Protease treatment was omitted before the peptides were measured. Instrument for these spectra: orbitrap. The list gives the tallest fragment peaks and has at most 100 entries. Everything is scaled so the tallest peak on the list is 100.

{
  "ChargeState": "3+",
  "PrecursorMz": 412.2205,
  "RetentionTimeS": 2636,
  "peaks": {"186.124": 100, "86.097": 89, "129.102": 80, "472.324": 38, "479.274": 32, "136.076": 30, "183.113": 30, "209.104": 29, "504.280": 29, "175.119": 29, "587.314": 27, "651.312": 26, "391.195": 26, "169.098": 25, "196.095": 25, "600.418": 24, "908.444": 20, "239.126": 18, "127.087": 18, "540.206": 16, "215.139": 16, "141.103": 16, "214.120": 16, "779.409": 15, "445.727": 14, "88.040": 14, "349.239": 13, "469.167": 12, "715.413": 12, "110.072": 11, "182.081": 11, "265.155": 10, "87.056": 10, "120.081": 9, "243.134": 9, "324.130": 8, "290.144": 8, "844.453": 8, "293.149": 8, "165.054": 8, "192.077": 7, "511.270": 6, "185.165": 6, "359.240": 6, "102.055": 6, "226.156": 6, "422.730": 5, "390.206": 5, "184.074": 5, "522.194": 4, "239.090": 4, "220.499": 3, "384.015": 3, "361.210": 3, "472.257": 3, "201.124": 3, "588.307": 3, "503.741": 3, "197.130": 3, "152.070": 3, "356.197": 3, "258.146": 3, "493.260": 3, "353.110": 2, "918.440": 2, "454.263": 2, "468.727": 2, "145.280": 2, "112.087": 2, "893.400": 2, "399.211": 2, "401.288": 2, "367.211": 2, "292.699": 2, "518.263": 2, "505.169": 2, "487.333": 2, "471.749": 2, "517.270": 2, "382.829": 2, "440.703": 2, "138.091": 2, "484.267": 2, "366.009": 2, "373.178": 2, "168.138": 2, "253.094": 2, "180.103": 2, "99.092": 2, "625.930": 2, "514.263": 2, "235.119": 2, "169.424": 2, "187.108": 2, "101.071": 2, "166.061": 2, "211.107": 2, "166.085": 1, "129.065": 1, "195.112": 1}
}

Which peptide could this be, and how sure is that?
NVIEKM(+15.99)LTDR
Match probability: 99%

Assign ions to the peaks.
175.12: y1 +R
290.14: y2 +D
391.20: y3 +T
504.28: y4 +L
651.31: y5 +M(+15.99)
779.41: y6 +K
390.21: y6²⁺
908.44: y7 +E
511.27: y8²⁺ +I
214.12: b2 +NV
844.45: b7
422.73: b7²⁺
373.18: y3-H2O
587.31: y5-CH4SO
715.41: y6-CH4SO
445.73: y7-H2O²⁺
479.27: y8-CH4SO²⁺
87.06: a1
186.12: a2
518.26: internal IEKM(+15.99)
86.10: immonium L/I
88.04: immonium D
102.06: immonium E
112.09: immonium R-NH3

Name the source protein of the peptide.
Patatin-like phospholipase domain-containing protein 6 (PNPLA6, Q8IY17), residues 1261 to 1270.

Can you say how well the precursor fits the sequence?
Calc. m/z 412.2202, error +0.8 ppm.

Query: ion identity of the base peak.
The ion observed at m/z 186.124 is a2. It represents the first 2 residues (NV), charge 1+, minus CO.